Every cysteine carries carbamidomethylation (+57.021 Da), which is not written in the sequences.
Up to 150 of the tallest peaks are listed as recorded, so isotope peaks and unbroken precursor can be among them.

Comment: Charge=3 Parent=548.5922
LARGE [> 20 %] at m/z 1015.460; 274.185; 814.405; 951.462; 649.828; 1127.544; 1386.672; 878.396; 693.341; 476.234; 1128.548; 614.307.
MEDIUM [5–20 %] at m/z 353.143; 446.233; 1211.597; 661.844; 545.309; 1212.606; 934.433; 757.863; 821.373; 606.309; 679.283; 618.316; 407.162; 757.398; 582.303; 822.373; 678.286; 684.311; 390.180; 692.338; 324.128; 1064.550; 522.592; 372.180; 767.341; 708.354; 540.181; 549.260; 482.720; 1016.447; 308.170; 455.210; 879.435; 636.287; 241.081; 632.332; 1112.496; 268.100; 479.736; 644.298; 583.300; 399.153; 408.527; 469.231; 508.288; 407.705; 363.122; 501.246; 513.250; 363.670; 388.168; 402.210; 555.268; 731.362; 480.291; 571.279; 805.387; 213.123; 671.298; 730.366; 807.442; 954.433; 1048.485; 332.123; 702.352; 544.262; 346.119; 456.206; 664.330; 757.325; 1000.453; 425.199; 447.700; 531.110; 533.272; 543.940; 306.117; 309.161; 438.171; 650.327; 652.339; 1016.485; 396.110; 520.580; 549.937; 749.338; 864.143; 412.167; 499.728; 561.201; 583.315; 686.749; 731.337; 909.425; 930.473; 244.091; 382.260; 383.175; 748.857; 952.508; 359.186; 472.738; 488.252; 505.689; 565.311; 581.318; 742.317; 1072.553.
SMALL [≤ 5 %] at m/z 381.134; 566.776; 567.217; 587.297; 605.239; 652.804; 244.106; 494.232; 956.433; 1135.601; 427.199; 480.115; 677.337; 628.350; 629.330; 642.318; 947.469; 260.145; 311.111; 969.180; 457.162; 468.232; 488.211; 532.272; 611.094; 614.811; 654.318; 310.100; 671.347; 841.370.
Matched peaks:
y2 +VR 274.185
y4 +GD 446.233
y5 +V 545.309
y6 +M(+15.99) 692.338
y7 +E 821.373
y8 +G 878.396
y9 +H 1015.460
y11 2+ +VI 614.307
y12 2+ +A 649.828
y13 2+ +S 693.341
y14 2+ +E 757.863
b3 +EES 346.119
y3-NH3 372.180
y8-CH4SO 814.405
y9-CH4SO 951.462
y9-NH3 2+ 499.728
y14-H2O 2+ 748.857
y14-NH3 2+ 749.338
b2-H2O 241.081
b4-H2O 399.153
b8-H2O 805.387
b9-H2O 934.433
internal-HGE-H2O 306.117
internal-IHG 308.170
internal-HGE 324.128
y11 2+ M+1 614.811
y12 2+ M+1 650.327
y7 M+1 822.373
Ranked matches:
1. EESAVIHGEM(+15.99)VGDVR: 99%
PTMs: oxidation on M10
Calculated mass: 1642.7621 Da
Mass error: -4.4 ppm
Bonds covered: 11 of 14
Precursor neutral mass: 1642.755 Da

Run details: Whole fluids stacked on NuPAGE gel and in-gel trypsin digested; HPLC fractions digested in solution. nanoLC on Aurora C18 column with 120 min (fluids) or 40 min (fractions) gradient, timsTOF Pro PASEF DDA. Proteolysis was carried out with trypsin. The instrument was timsTOF Pro.